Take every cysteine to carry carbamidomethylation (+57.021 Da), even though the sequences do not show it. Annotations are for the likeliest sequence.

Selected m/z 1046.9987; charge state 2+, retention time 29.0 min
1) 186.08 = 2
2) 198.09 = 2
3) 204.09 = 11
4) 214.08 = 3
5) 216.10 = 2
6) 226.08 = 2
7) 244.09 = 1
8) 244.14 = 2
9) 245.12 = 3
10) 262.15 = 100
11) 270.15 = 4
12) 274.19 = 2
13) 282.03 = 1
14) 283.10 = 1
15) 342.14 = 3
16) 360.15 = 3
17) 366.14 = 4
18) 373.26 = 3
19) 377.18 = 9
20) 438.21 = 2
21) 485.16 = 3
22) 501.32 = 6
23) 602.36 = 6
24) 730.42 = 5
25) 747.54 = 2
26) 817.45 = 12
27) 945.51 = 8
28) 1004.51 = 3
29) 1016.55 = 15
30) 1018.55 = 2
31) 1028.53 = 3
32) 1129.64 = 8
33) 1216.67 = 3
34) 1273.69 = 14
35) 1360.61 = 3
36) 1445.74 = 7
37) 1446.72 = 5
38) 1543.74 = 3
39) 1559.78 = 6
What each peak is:
* 1016.55 = y10+
* 1273.69 = y13+
* 817.45 = y8+
* 945.51 = y9+
* 1129.64 = y11+
* 1445.74 = y15+
* 602.36 = y6+
* 1559.78 = y16+
* 501.32 = y5+
* 730.42 = y7+
* 1216.67 = y12+
* 214.08 = b3-H2O+
* 373.26 = y3+
* 274.19 = y2+
* 216.10 = internal SGA
* 198.09 = internal SGA-H2O
Peptide candidates:
- GSSSSGANGDGSLAQSQTGAVVR [0.99]
Theoretical neutral mass: 2091.9781 Da; Precursor error: +2.3 ppm; Cleavage: one end was not made by the enzyme; Residues the ladder does not order: G1-A7, G9-D10, G19-A20, V22-R23

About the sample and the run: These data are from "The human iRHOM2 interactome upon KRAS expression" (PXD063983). The sample comes from Homo sapiens. Recorded for this sample: material: cells (anti-HA immunoprecipitate); genotype: HA-iRhom2 wild type; treatment: GFP control; medium: DMEM high glucose with 10% FBS; extract: anti-HA pull-down, on-bead tryptic digest. The proteins were cleaved with trypsin. Mass spectrometer Q Exactive, fragmentation HCD.